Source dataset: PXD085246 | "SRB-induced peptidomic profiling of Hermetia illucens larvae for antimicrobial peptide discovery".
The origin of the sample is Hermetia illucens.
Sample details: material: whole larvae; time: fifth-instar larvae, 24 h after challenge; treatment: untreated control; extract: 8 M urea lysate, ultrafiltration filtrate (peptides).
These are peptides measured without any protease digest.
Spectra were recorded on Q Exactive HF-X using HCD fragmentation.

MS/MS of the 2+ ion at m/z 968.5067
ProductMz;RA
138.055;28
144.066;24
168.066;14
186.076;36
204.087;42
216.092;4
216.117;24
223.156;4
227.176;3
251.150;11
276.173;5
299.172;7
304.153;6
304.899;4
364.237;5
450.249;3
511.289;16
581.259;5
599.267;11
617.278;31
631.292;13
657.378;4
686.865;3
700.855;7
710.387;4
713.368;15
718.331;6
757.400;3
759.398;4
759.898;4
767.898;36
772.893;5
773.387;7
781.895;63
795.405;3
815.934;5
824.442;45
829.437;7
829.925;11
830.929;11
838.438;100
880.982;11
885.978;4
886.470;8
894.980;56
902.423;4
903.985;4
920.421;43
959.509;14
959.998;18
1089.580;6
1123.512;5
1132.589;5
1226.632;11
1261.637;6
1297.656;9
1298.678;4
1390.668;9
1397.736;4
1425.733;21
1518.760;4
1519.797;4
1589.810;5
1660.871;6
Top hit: FKAAKEEREHAQHLIE (confidence 0.99)
PTMs: none; Calculated mass: 1934.9963 Da; Precursor error: +1.3 ppm; Bond coverage: 13 of 15; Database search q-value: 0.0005; Protein's organism: Hermetia illucens; Measured neutral mass: 1934.999 Da; Residues whose order the peaks leave open: F1-K2, R8-E9
Peak annotations:
b14^2+ 838.438
b13^2+ 781.895
b15^2+ 894.980
b12 1425.733
precursor-NH3^2+ 959.998
y4 511.289
b12^2+ 713.368
precursor-H2O^2+ 959.509
y14^2+ 830.929
b10 1226.632
internal HL 251.150
b14-NH3^2+ 829.925
b11 1297.656
y11 1390.668
b15-NH3^2+ 886.470
b13-NH3^2+ 773.387
y7-H2O 829.437
y10 1261.637
y14 1660.871
b9 1089.580
b13-H2O^2+ 772.893
b2 276.173
y13 1589.810
internal HLI 364.237
y9 1132.589
y12^2+ 759.898
b15-H2O^2+ 885.978
a12 1397.736
b6-H2O 657.378
internal HL-CO 223.156
y12 1518.760
y6 710.387
y13^2+ 795.405
internal AQHL 450.249
internal LI 227.176